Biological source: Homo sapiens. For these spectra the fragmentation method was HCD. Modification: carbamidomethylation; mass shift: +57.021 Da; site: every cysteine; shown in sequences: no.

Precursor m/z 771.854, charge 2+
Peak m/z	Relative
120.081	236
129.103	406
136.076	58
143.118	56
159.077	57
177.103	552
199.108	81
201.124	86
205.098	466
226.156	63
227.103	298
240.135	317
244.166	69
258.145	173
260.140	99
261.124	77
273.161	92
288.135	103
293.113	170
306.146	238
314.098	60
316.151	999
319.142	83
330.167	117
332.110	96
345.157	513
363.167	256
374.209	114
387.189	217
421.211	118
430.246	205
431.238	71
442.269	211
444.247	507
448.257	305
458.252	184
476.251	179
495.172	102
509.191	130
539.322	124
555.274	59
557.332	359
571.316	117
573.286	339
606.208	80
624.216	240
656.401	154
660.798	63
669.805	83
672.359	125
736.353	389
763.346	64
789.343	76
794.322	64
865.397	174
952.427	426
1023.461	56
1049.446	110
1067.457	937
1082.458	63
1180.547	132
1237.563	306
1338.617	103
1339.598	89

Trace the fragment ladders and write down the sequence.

A neutral mass of 1541.693 Da follows from the precursor at m/z 771.854 with charge 2+.

y series, C-terminal end first, starting from the mass of water plus a proton (19.018):
y? 316.151: +297.133 = unidentified residues
y? 444.247: +128.096 = K
y? 573.286: +129.039 = E
y? 736.353: +163.067 = Y
y? 865.397: +129.044 = E
y? 952.427: +87.030 = S
y? 1067.457: +115.030 = D
y? 1180.547: +113.090 = L/I
y? 1237.563: +57.016 = G
y? 1338.617: +101.054 = T
Intact peptide (MH+) less the final y ion: 204.08 = tentatively F + G, order unknown

b ladder (N-terminus first), start = proton (1.007):
b2 205.098: +204.091 = tentatively F + G, order unknown
b3 306.146: +101.048 = T
b4 363.167: +57.021 = G
b5 476.251: +113.084 = L/I

Together the steps give <204.091>TGLDSEYEK<297.133>, with each open stretch written as its mass. L = Leu or Ile.

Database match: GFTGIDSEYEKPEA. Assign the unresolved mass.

GF accounts for the 204.091 gap (calc. 204.090).
PEA accounts for the 297.133 gap (calc. 297.132).
Its calculated mass is 1541.689 Da, and the precursor gives 1541.693.

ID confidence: high
Peak annotations: 316.151 [y3] | 1067.457 [y9] | 177.103 [a2] | 345.157 [b4-H2O] | 444.247 [y4] | 205.098 [b2] | 952.427 [y8] | 736.353 [y6] | 573.286 [y5] | 240.135 [int. EK-H2O] | 1237.563 [y11] | 448.257 [a5] | 227.103 [int. PE] | 363.167 [b4] | 306.146 [b3] | 120.081 [Imm-F] | 387.189 [int. TGID] | 476.251 [b5] | 865.397 [y7] | 258.145 [int. EK] | 293.113 [int. EY] | 1180.547 [y10] | 509.191 [int. SEYE] | 421.211 [int. YEK] | 1049.446 [y9-H2O] | 1338.617 [y12] | 288.135 [b3-H2O] | 495.172 [int. DSEY] | 332.110 [int. DSE] | 669.805 [y12 2+] | 199.108 [int. PE-CO] | 789.343 [b8-H2O] | 763.346 [precursor-NH3 2+] | 226.156 [int. KP] | 660.798 [y12-H2O 2+] | 314.098 [int. DSE-H2O] | 555.274 [y5-H2O] | 136.076 [Imm-Y] | 159.077 [int. TG]